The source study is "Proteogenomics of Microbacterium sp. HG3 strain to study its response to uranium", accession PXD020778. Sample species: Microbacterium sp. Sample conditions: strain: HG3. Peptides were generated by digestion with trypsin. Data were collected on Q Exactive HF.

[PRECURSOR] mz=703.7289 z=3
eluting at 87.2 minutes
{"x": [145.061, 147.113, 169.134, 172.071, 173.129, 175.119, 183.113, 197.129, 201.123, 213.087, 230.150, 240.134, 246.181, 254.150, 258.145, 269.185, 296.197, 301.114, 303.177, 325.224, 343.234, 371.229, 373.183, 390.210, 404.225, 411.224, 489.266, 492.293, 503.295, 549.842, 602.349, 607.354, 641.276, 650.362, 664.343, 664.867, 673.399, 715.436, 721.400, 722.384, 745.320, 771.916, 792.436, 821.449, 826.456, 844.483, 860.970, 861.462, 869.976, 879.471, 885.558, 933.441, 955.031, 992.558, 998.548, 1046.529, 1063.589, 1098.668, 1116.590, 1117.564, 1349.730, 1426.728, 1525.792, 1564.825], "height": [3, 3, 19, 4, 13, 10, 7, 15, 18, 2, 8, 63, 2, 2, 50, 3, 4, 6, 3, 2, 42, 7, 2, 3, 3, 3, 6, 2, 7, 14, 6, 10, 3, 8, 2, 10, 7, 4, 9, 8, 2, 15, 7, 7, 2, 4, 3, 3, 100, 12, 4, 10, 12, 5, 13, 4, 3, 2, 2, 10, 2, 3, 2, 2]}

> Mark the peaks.
145.06 int(SG) | 169.13 int(PV-CO) | 173.13 a2 | 175.12 y1 | 183.11 b2-H2O | 197.13 int(PV) | 201.12 b2 | 230.15 a3 | 240.13 b3-H2O | 258.15 b3 | 296.20 int(PVV) | 343.23 a4 | 371.23 b4 | 373.18 y3-NH3 | 390.21 y3 | 411.22 int(PVVD) | 503.30 y4 | 549.84 y10 2+ | 607.35 y11 2+ | 641.28 int(PVVDDD) | 664.87 y12 2+ | 673.40 y6 | 722.38 y13 2+ | 771.92 y14 2+ | 821.45 y15 2+ | 860.97 y16-H2O 2+ | 861.46 y16-NH3 2+ | 869.98 y16 2+ | 885.56 y8 | 955.03 y18 2+ | 998.55 y19 2+ | 1098.67 y10 | 1426.73 y13-NH3 | 1525.79 y14-NH3

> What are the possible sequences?
ISGLPVVDDDGRLVGIITNR
Confidence: 0.99

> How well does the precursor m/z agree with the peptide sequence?
The error is +2.8 ppm relative to the theoretical m/z of 703.7269.

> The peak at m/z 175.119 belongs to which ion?
At m/z 175.119: y1, corresponding to the last residue (R), charge 1+.